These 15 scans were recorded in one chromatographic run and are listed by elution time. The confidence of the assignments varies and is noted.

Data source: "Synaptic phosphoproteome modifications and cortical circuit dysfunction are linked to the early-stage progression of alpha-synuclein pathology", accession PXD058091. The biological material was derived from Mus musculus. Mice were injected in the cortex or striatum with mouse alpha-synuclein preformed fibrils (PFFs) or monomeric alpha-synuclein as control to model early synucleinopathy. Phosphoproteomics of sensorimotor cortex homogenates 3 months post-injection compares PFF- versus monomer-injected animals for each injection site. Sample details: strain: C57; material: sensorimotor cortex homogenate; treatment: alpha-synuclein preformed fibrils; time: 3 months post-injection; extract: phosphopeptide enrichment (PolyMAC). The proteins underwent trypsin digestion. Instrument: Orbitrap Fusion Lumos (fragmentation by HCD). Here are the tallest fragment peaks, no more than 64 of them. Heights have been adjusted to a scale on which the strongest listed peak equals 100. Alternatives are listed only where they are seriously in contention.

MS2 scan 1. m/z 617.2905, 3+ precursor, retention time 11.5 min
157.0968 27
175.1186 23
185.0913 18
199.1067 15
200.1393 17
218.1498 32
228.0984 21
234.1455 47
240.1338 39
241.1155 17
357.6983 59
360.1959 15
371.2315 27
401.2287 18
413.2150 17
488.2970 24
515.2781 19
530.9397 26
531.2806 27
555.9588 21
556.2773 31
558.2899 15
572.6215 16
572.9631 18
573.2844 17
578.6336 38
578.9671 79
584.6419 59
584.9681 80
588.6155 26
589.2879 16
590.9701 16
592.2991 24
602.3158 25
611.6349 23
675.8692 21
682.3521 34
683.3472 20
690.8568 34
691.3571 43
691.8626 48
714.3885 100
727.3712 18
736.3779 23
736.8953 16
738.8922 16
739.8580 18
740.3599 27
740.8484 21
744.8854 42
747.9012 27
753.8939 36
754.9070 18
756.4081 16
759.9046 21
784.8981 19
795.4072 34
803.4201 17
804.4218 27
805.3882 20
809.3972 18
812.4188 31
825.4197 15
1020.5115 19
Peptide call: GSTSS[Phospho]TRLHEPEKNAR
Assignment confidence: 50%
Runners-up: GSTS[Phospho]STRLHEPEKNAR (35%)
Observed mass: 1848.850 Da
Peak labels, assuming the first:
714.3885,y6
584.6419,prec-H3PO4+++
357.6983,y6++
753.8939,y13-H3PO4++
804.4218,y14-H3PO4++
488.2970,y4
175.1186,y1
675.8692,y11++
228.0984,b3-H2O
413.2150,y7-H2O++
360.1959,y3
825.4197,y7-H2O

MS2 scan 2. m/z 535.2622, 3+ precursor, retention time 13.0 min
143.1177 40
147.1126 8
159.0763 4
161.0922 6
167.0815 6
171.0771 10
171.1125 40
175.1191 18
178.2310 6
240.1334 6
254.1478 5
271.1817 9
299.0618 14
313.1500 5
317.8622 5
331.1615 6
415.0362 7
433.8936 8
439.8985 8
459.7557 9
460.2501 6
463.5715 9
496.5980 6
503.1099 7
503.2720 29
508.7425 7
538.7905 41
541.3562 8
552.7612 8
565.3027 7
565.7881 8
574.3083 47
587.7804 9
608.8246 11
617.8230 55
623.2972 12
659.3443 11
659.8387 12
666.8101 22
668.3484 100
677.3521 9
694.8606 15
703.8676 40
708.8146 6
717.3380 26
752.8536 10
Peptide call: VATSAASGGHGS[Phospho]PLRR
Assignment confidence: 98%
Runners-up: none close
Calculated mass: 1602.7628 Da
Bond coverage: 8 of 15
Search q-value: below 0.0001
Observed mass: 1602.765 Da
Residues the ladder does not order: A6-S7, G8-S12, P13-R15
Peak labels:
668.3484,y14-H3PO4++
617.8230,y13-H3PO4++
574.3083,y12-H3PO4++
538.7905,y11-H3PO4++
171.1125,b2
703.8676,y15-H3PO4++
143.1177,a2
503.2720,y10-H3PO4++
717.3380,y14++
666.8101,y13++
175.1191,y1
623.2972,y12++
752.8536,y15++
271.1817,y4++
587.7804,y11++
459.7557,y9-H3PO4++
541.3562,y4
508.7425,y9++
331.1615,int ATSA
254.1478,b3-H2O
159.0763,int SA

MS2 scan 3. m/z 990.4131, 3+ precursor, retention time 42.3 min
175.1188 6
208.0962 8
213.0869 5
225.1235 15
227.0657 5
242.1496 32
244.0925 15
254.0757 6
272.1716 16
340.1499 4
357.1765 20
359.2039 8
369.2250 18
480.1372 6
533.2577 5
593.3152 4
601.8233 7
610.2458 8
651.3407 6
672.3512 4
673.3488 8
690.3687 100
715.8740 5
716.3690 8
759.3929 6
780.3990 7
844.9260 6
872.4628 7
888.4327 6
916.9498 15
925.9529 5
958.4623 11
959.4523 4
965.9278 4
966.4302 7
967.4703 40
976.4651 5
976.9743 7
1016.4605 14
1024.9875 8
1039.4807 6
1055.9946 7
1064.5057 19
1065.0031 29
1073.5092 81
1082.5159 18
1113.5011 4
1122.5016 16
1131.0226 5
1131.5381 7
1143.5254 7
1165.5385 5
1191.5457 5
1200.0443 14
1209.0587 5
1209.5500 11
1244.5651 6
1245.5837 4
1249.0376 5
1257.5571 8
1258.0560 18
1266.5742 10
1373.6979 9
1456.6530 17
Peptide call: LQDSS[Phospho]DPDTGSEEEVSSRLS[Phospho]PPHSPR
Assignment confidence: 55%
Runners-up: LQDS[Phospho]SDPDTGSEEEVSSRLS[Phospho]PPHSPR (35%)
Observed mass: 2968.217 Da
Peak labels, assuming the first:
690.3687,y6
1073.5092,y20-H3PO4++
967.4703,y18-H3PO4++
242.1496,b2
357.1765,b3
272.1716,y2
1122.5016,y20++
225.1235,b2-NH3
916.9498,y17-H3PO4++
244.0925,int QD
1016.4605,y18++
359.2039,y3
1024.9875,y19-H3PO4++
716.3690,y13-H3PO4++ iso1
601.8233,y11-H3PO4++
966.4302,y17++ iso1
780.3990,y14-H3PO4++
888.4327,y16-H3PO4++
759.3929,y7-H3PO4
844.9260,y15-H3PO4++
175.1188,y1
213.0869,int DP
715.8740,y13-H3PO4++
1131.0226,y21-H3PO4++
593.3152,y5
672.3512,y6-H2O
340.1499,b3-NH3
965.9278,y17++
1113.5011,y20-H2O++

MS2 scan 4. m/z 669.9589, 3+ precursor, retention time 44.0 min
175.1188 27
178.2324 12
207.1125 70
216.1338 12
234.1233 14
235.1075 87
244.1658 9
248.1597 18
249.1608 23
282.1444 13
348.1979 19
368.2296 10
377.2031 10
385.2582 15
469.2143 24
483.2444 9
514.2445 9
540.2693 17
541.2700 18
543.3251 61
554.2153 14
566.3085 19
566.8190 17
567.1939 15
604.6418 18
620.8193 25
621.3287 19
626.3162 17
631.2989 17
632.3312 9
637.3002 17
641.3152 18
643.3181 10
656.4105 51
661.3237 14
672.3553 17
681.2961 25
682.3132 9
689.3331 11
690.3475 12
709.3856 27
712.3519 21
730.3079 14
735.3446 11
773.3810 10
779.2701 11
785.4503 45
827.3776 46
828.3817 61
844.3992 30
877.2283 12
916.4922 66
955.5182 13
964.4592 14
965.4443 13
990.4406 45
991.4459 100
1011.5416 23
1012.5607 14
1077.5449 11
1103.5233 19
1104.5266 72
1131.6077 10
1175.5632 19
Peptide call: S[Phospho]RSSS[Phospho]PDSKMELGTPLR
Assignment confidence: 45%
Runners-up: SRSS[Phospho]S[Phospho]PDSKMELGTPLR (15%); SRS[Phospho]SS[Phospho]PDSKMELGTPLR (10%); S[Phospho]RSS[Phospho]SPDSKMELGTPLR (10%)
Observed mass: 2006.855 Da
Peak labels, assuming the first:
916.4922,y8
543.3251,y5
656.4105,y6
785.4503,y7
175.1188,y1
566.3085,y10++
637.3002,prec-H3PO4+++
672.3553,y12++
385.2582,y3
567.1939,b5-H3PO4
779.2701,b7-H3PO4
1131.6077,y10
368.2296,y3-NH3
Probably mixed in: YALYDATYETK [z=2] - b2 235.1075, y2 248.1597, y3 377.2031, y4 540.2693, y5 641.3152, y6 712.3519, y7 827.3776, y8 990.4406, y9 1103.5233

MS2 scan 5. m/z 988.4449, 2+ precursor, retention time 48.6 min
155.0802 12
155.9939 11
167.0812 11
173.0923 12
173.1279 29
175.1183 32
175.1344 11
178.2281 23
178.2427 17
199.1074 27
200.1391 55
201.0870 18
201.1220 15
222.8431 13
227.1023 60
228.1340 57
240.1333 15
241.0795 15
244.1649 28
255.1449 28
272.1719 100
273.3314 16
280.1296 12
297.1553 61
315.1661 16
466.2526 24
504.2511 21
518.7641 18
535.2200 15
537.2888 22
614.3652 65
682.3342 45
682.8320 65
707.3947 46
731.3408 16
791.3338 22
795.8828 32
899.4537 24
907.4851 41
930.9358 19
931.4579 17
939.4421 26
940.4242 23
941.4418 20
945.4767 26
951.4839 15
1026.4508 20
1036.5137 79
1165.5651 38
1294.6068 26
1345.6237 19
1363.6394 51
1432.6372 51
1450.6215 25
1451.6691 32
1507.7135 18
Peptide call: NISLSS[Phospho]EEEAEGLAGHPR
Assignment confidence: 55%
Runners-up: NISLS[Phospho]SEEEAEGLAGHPR (40%)
Observed mass: 1974.875 Da
Peak labels, assuming the first:
272.1719,y2
1036.5137,y10
297.1553,b3-H2O
228.1340,b2
200.1391,a2
1363.6394,y13-H3PO4
707.3947,y7
907.4851,y9
1165.5651,y11
175.1183,y1
173.1279,int IS-CO
255.1449,y2-NH3
1294.6068,y12
939.4421,prec-H3PO4++
466.2526,y4
537.2888,y5
201.0870,int EA
518.7641,y10++
315.1661,b3
201.1220,int IS
173.0923,int EA-CO

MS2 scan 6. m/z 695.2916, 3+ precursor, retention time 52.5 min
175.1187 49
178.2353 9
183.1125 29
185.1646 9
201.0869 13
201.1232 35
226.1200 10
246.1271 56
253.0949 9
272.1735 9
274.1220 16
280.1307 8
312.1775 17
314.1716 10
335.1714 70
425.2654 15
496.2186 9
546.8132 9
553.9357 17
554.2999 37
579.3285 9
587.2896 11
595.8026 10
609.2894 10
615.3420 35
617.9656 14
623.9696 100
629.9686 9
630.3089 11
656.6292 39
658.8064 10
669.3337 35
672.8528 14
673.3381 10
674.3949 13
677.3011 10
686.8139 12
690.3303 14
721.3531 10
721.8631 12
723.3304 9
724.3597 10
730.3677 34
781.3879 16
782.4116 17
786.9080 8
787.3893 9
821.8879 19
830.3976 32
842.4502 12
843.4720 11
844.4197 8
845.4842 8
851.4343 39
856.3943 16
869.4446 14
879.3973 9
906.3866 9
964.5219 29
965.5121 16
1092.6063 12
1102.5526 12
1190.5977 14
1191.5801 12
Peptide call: EVS[Phospho]MDDHKLS[Phospho]LDELHR
Assignment confidence: 99%
Runners-up: none close
Calculated mass: 2082.8483 Da
Bond coverage: 7 of 15
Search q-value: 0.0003
Observed mass: 2082.853 Da
Residues the ladder does not order: E1-H7, K8-S10
Peak labels:
335.1714,y5++
175.1187,y1
851.4343,y7-H3PO4
554.2999,y4
201.1232,a2
615.3420,y10-H3PO4++
669.3337,y5
730.3677,y12-H3PO4++
964.5219,y8-H3PO4
312.1775,y2
782.4116,y6
425.2654,y3
672.8528,y11-H3PO4++
1190.5977,y9
1092.6063,y9-H3PO4
587.2896,y9-NH3++
595.8026,y9++
546.8132,y9-H3PO4++
906.3866,b15-H3PO4++
253.0949,int DH
496.2186,int DDHK
879.3973,y14-H3PO4++

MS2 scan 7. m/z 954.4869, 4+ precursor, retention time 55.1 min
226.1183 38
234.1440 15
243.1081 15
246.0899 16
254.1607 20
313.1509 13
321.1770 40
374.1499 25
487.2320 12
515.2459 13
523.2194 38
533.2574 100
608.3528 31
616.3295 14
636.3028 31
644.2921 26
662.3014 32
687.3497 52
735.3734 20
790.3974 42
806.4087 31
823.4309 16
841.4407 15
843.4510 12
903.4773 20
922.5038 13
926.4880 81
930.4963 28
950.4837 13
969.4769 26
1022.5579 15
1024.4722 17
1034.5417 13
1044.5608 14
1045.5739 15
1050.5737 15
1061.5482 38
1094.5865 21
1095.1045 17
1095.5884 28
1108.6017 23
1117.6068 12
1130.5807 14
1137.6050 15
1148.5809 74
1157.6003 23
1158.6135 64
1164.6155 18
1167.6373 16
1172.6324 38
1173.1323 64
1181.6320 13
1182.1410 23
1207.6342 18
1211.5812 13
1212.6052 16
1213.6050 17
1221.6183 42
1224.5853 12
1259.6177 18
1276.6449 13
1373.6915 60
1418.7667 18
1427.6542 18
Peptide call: MNQLLS[Phospho]RTPALSPQRPLTTQQPQSGTLKEPDSSK
Assignment confidence: 95%
Runners-up: none close
Calculated mass: 3813.9085 Da
Bond coverage: 15 of 33
Observed mass: 3813.918 Da
Residues the ladder does not order: M1-N2, L5-T8, P9-Q20, G25-T26, P30-D31, S33-K34
Peak labels:
533.2574,y5
926.4880,b8-H3PO4
1148.5809,y11
1173.1323,b21-H3PO4++ iso1
1373.6915,y13
687.3497,y13++
1221.6183,b21++
790.3974,y7
321.1770,y3
1061.5482,y10
1172.6324,b21-H3PO4++
226.1183,int PQ
662.3014,y6
806.4087,y15-H2O++
1095.5884,b10-H3PO4 iso1
644.2921,y6-H2O
374.1499,b3
1108.6017,b20-H3PO4++
1157.6003,b20++
1094.5865,b10-H3PO4
254.1607,int RP
903.4773,y8
1259.6177,y12-NH3
1024.4722,b8
1212.6052,b21-H2O++
246.0899,b2
243.1081,int NQ
234.1440,y2
1044.5608,b19-H3PO4++
1130.5807,y11-H2O
313.1509,int SPQ
1276.6449,y12
515.2459,y5-H2O
487.2320,b4

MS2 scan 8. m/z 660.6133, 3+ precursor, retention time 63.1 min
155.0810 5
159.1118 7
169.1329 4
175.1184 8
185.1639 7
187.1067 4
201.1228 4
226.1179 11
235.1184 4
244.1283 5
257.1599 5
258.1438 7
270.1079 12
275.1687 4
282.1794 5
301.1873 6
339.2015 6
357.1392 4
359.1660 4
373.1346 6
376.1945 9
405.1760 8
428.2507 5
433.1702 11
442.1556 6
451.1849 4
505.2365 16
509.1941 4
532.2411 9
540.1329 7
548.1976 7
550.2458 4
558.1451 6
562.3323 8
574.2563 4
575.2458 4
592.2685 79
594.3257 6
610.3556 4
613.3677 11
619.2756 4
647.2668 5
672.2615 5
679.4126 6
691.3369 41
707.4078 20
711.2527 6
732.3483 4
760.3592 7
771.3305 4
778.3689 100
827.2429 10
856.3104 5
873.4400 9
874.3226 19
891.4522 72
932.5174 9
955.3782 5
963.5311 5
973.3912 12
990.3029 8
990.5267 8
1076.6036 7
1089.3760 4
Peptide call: DSSTS[Phospho]PGDYVLSVSENSR
Assignment confidence: 40%
Runners-up: DSS[Phospho]TSPGDYVLSVSENSR (25%); DS[Phospho]STSPGDYVLSVSENSR (25%); DSST[Phospho]SPGDYVLSVSENSR (10%)
Observed mass: 1978.818 Da
Peak labels, assuming the first:
778.3689,y7
592.2685,y5
891.4522,y8
691.3369,y6
505.2365,y4
270.1079,int PGD
433.1702,int PGDY
827.2429,b8
376.1945,y3
873.4400,y8-H2O
532.2411,int PGDYV
990.3029,b9
175.1184,y1
990.5267,y9
540.1329,b5-H2O
159.1118,int SV-CO
760.3592,y7-H2O
558.1451,b5
373.1346,b4-H2O
155.0810,int PG
574.2563,y5-H2O
201.1228,int LS
187.1067,int SV
1089.3760,b10
359.1660,y3-NH3
575.2458,y5-NH3

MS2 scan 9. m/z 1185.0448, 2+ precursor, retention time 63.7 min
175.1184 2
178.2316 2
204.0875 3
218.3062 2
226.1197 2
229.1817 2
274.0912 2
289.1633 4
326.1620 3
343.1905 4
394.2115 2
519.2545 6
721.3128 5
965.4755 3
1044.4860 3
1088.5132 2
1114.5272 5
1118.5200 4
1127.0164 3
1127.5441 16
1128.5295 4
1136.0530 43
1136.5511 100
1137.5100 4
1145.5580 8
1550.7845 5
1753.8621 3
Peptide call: WRPS[Phospho]IGVQVETISDSDTENR
Assignment confidence: 80%
Runners-up: WRPSIGVQVETIS[Phospho]DSDTENR (5%)
Observed mass: 2368.075 Da
Peak labels, assuming the first:
1136.5511,prec-H3PO4++ iso1
1136.0530,prec-H3PO4++
519.2545,y4
721.3128,y6
1550.7845,b14-H3PO4
343.1905,b2
289.1633,y2
1137.5100,y10
326.1620,b2-NH3
175.1184,y1

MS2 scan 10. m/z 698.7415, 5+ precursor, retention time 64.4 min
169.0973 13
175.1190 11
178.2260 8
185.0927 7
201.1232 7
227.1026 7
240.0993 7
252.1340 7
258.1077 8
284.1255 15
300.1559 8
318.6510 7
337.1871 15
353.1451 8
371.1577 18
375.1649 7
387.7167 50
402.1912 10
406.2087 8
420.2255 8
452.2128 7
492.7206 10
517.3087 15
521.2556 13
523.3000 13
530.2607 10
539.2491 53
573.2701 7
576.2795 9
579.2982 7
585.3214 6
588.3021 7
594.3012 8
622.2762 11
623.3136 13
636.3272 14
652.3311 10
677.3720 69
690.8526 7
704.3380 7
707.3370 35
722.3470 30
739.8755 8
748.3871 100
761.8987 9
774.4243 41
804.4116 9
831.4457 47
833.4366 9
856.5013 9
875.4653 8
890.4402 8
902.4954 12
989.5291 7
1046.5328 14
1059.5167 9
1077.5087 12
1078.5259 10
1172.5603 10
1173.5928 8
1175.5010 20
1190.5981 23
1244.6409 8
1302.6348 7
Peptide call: EQVVT[Phospho]PPAASDIPADSPAPAPPGPTGSAGPPGPPGPR
Assignment confidence: 85%
Runners-up: none close
Calculated mass: 3488.6613 Da
Bond coverage: 12 of 36
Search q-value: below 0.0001
Observed mass: 3488.671 Da
Residues the ladder does not order: E1-Q2, V3-D11, I12-A20, P21-G23, P24-T25, P31-G32, P33-P36
Peak labels:
748.3871,y17++
677.3720,y7
539.2491,int PPAASD
387.7167,y8++
831.4457,y9
774.4243,y8
1190.5981,b12-H3PO4
1175.5010,b11
371.1577,int PADS
284.1255,int PAD
337.1871,int PPAA
1046.5328,y12
636.3272,b6-H3PO4
523.3000,y5
169.0973,int PA
902.4954,y10
1077.5087,b11-H3PO4
175.1190,y1
420.2255,int PAPPG
875.4653,b9-H3PO4
1244.6409,y14
258.1077,b2
406.2087,int PGPPG
739.8755,y17-NH3++
989.5291,y11
185.0927,int SP
252.1340,int PPG
240.0993,b2-H2O
690.8526,y16-H2O++

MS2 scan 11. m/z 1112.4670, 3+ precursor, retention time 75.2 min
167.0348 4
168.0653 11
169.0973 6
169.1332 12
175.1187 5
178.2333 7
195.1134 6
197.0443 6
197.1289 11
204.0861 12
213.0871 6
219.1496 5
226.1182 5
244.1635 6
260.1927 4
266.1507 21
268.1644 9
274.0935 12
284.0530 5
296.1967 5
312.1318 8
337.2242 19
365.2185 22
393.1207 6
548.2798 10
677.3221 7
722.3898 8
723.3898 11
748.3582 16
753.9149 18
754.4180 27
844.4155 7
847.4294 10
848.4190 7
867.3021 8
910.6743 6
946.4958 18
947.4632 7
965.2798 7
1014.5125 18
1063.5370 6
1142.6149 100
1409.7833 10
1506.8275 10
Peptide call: C[Carbamidomethyl]YS[Phospho]VQEPS[Phospho]EDSEEEPPAVPVVVAESQSAR
Assignment confidence: 35%
Runners-up: C[Carbamidomethyl]YS[Phospho]VQEPSEDS[Phospho]EEEPPAVPVVVAESQSAR (30%); C[Carbamidomethyl]YSVQEPS[Phospho]EDS[Phospho]EEEPPAVPVVVAESQSAR (15%)
Observed mass: 3334.379 Da
Peak labels, assuming the first:
1142.6149,y11
754.4180,y15++ iso1
365.2185,int PPAV
266.1507,int PPA
753.9149,y15++
946.4958,y9
748.3582,y7
169.1332,int VP-CO
197.1289,int VP
847.4294,y8
1506.8275,y15
1409.7833,y14
548.2798,y5
268.1644,int PAV
677.3221,y6
195.1134,int PP
169.0973,int PA
393.1207,b3-H3PO4
296.1967,int VPV
175.1187,y1

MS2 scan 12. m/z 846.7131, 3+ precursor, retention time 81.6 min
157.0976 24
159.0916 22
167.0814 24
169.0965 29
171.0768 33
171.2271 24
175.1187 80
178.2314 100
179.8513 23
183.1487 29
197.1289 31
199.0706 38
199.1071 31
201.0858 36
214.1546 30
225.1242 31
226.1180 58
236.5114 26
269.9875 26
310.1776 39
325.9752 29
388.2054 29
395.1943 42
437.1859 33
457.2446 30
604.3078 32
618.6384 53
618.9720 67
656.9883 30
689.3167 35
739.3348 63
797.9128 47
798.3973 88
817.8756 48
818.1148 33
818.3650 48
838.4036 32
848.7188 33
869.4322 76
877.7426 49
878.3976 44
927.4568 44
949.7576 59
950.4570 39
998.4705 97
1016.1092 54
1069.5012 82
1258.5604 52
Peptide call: GIGGMKPSMSDT[Phospho]NLAEAGHFFYK
Assignment confidence: 35%
Runners-up: GIGGMKPS[Phospho]MSDTNLAEAGHFFYK (30%); GIGGMKPSMS[Phospho]DTNLAEAGHFFYK (25%)
Observed mass: 2537.117 Da
Peak labels, assuming the first:
998.4705,y8
798.3973,y6
1069.5012,y9
869.4322,y7
739.3348,y12++
1258.5604,b13-H3PO4
310.1776,y2
604.3078,y4
457.2446,y3

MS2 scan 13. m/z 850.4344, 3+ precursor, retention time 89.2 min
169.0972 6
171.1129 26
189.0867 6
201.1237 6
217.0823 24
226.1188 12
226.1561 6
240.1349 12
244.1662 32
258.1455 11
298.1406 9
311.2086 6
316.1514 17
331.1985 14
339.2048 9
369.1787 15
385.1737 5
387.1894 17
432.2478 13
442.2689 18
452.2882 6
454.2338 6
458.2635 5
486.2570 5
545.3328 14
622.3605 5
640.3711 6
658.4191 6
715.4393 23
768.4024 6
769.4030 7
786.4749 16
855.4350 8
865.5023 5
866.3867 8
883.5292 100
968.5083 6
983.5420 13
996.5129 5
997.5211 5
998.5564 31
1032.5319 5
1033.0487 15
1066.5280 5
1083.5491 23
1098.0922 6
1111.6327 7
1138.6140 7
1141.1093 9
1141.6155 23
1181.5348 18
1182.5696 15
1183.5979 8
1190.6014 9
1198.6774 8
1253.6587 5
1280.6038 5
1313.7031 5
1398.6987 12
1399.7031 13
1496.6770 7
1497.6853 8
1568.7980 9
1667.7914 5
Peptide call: AVSEVSINRS[Phospho]LDSLDPAGLLTSPK
Assignment confidence: 65%
Runners-up: AVSEVS[Phospho]INRSLDSLDPAGLLTSPK (35%)
Observed mass: 2548.281 Da
Peak labels, assuming the first:
883.5292,y9
244.1662,y2
998.5564,y10
171.1129,b2
217.0823,int SE
715.4393,y7
1141.6155,y22-H3PO4++ iso1
442.2689,y9++
387.1894,b4
316.1514,int VSE
786.4749,y8
369.1787,b4-H2O
331.1985,y3
545.3328,y5
983.5420,y19-H3PO4++
432.2478,y4
226.1188,int PAG
240.1349,b3-H2O
258.1455,b3
1568.7980,b15-H3PO4
339.2048,int PAGL
298.1406,int VSE-H2O
1141.1093,y22-H3PO4++
1198.6774,y12
1138.6140,b11-H3PO4
1111.6327,y11
658.4191,y6
189.0867,int TS
169.0972,int PA
201.1237,int SI
452.2882,int PAGLL
226.1561,y2-H2O
1253.6587,b12-H3PO4
1313.7031,y13
486.2570,b5
458.2635,a5
1032.5319,y19++

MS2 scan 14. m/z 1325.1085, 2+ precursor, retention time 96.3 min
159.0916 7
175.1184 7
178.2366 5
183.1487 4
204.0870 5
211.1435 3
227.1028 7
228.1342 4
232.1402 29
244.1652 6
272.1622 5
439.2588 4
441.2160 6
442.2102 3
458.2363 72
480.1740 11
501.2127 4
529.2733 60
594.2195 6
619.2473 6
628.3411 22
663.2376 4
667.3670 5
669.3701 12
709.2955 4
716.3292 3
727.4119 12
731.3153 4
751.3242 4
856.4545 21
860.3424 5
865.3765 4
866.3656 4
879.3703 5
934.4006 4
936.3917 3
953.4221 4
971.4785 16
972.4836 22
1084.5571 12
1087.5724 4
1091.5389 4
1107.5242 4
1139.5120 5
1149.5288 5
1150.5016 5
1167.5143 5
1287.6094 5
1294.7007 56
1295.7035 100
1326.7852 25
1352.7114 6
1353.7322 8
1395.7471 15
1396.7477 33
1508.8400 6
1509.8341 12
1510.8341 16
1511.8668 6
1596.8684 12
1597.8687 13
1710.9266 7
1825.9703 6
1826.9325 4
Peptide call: TGLC[Carbamidomethyl]SPEDNS[Phospho]LTPLLDEVVAPEGR
Assignment confidence: 85%
Runners-up: TGLC[Carbamidomethyl]S[Phospho]PEDNSLTPLLDEVVAPEGR (15%)
Calculated mass: 2648.2041 Da
Bond coverage: 14 of 23
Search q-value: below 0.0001
Observed mass: 2648.202 Da
Residues the ladder does not order: T1-L3, C4-D8, N9-S10, P13-L14, P21-E22
Peak labels, assuming the first:
458.2363,y4
529.2733,y5
1294.7007,y12
232.1402,y2
628.3411,y6
856.4545,y8
971.4785,y9
1395.7471,y13
727.4119,y7
1084.5571,y10
175.1184,y1
227.1028,int PE
244.1652,a3
1508.8400,y14
667.3670,int PLLDEV
860.3424,b8
272.1622,b3
501.2127,b5-H2O
183.1487,int PL-CO
211.1435,int PL

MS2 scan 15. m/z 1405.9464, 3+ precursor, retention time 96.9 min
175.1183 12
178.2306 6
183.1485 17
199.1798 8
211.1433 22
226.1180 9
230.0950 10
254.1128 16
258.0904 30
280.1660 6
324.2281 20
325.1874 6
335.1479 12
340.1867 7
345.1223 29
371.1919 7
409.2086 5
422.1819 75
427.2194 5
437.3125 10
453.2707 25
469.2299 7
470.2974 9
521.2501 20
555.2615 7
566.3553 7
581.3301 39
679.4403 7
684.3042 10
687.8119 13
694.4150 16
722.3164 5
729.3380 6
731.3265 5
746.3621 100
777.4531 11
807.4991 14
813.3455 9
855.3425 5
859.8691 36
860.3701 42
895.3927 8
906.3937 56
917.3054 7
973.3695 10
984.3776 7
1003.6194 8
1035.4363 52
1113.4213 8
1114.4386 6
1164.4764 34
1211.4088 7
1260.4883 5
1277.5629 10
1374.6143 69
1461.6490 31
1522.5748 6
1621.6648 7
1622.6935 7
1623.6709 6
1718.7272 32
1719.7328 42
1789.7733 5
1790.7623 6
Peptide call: LIPLLEQPVTEDDS[Phospho]EEEFFDAPC[Carbamidomethyl]SPLEEC[Carbamidomethyl]PQVSC[Carbamidomethyl]R
Assignment confidence: 55%
Runners-up: LIPLLEQPVT[Phospho]EDDSEEEFFDAPC[Carbamidomethyl]SPLEEC[Carbamidomethyl]PQVSC[Carbamidomethyl]R (40%)
Observed mass: 4214.817 Da
Peak labels, assuming the first:
746.3621,y6
422.1819,y3
1374.6143,y11
906.3937,y7
1035.4363,y8
1719.7328,y14 iso1
860.3701,y14++ iso1
581.3301,int PLLEQ
859.8691,y14++
1164.4764,y9
1718.7272,y14
1461.6490,y12
258.0904,int PC[Carbamidomethyl]
345.1223,int PC[Carbamidomethyl]S
453.2707,int PLLE
211.1433,int IP
324.2281,b3
521.2501,y4
183.1485,int IP-CO
807.4991,b7
687.8119,y11++
175.1183,y1
335.1479,y2
230.0950,int PC[Carbamidomethyl]-CO
684.3042,int PC[Carbamidomethyl]SPLE
1277.5629,y10
437.3125,b4
226.1180,int QP
199.1798,a2
1003.6194,b9
895.3927,y15++
679.4403,b6
1621.6648,y13
371.1919,int LEQ
555.2615,int PC[Carbamidomethyl]SPL
340.1867,int PLE
469.2299,int PLEE
1790.7623,y15 iso1
325.1874,int QPV
729.3380,y6-NH3
427.2194,int PVTE
731.3265,y12++
722.3164,y12-H2O++
1789.7733,y15